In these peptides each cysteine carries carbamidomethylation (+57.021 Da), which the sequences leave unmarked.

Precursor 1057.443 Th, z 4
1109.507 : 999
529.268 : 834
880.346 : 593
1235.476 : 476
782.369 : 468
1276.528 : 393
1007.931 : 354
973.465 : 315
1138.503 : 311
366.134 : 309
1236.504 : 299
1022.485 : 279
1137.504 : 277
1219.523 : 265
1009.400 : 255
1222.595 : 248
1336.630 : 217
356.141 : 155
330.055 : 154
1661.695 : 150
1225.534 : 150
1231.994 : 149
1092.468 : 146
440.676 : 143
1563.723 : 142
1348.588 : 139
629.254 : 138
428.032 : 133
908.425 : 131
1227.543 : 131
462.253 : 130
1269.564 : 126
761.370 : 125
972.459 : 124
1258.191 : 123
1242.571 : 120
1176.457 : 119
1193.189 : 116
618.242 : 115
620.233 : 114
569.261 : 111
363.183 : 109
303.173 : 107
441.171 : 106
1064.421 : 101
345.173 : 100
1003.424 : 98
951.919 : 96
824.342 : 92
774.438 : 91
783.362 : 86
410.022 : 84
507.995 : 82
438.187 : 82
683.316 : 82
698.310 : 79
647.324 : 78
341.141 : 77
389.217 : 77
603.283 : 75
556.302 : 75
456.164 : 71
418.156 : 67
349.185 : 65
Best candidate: ASQPS[+79.9663]PPAHEAGYSTLAQSYTSDHPSELPEEPSS[+79.9663]PQER at M+2, probability 50%; or ASQPS[+79.9663]PPAHEAGYSTLAQSYTSDHPSELPEEPS[+79.9663]SPQER at M+2, probability 10%; or AS[+79.9663]QPSPPAHEAGYSTLAQSYTSDHPSELPEEPSS[+79.9663]PQER at M+2, probability 10%; or ASQPSPPAHEAGYS[+79.9663]TLAQSYTSDHPSELPEEPSS[+79.9663]PQER at M+2, probability 5%
The peaks do not settle the modification site.
Assigned peaks (first sequence):
| m/z | ion |
|---|---|
| 529.27 | y4+ |
| 880.35 | y7+ |
| 440.68 | y7++ |
| 1009.40 | y8+ |
| 1235.48 | y10+ |
| 618.24 | y10++ |
| 1348.59 | y11+ |
| 1661.70 | y14+ |
| 1176.46 | y20++ |
| 1193.19 | y32+++ |
| 1225.53 | y33+++ |
| 782.37 | y7-H3PO4+ |
| 1137.50 | y10-H3PO4+ |
| 569.26 | y10-H3PO4++ |
| 1563.72 | y14-H3PO4+ |
| 908.43 | y16-H3PO4++ |
| 951.92 | y17-H3PO4++ |
| 1231.99 | y21-NH3++ |
| 647.32 | b7-H3PO4+ |
| 1064.42 | b10-H2O+ |
| 356.14 | int. PEE |
| 441.17 | int. TSDH |
| 603.28 | int. PPAHEA |
| 1138.50 | y10-H3PO4+ isotope |

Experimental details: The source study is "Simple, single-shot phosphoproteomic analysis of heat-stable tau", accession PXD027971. Species in the dataset: Macaca mulatta and Rattus norvegicus. The proteins had been digested by trypsin. The instrument used was Q Exactive.